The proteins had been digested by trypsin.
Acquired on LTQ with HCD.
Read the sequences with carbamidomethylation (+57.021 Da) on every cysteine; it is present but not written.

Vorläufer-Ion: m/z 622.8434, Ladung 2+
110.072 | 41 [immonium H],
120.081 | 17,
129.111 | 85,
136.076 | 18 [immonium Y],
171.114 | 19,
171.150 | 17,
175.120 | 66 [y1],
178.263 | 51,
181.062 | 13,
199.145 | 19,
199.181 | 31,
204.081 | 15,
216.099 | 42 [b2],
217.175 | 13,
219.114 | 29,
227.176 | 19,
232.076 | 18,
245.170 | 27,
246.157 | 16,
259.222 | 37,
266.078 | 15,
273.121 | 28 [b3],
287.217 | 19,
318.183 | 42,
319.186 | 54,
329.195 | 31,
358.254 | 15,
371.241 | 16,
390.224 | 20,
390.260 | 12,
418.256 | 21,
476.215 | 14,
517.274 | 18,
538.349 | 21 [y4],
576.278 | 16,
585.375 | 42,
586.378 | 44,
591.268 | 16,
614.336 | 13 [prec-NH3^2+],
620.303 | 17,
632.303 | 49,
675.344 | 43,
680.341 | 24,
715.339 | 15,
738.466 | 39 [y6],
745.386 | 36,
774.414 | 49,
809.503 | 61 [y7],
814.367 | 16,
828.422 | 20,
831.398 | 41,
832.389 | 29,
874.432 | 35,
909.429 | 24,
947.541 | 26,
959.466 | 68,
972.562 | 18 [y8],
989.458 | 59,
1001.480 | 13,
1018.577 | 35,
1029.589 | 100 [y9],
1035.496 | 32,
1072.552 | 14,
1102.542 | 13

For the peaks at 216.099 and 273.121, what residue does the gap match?
Here the gap is 57.022, a match for glycine (G) with its residue mass of 57.021.

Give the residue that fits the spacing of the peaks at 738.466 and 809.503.
The distance between the peaks is 71.037, which fits the residue mass of alanine (A), 71.037.

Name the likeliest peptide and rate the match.
SQGYASILLHR 99%
Probably mixed in: AALDEIDAAEAR (2+), giving y2 (246.157), y5 (517.274), y6 (632.303), y7 (745.386), y8 (874.432), y9 (989.458), y10 (1102.542)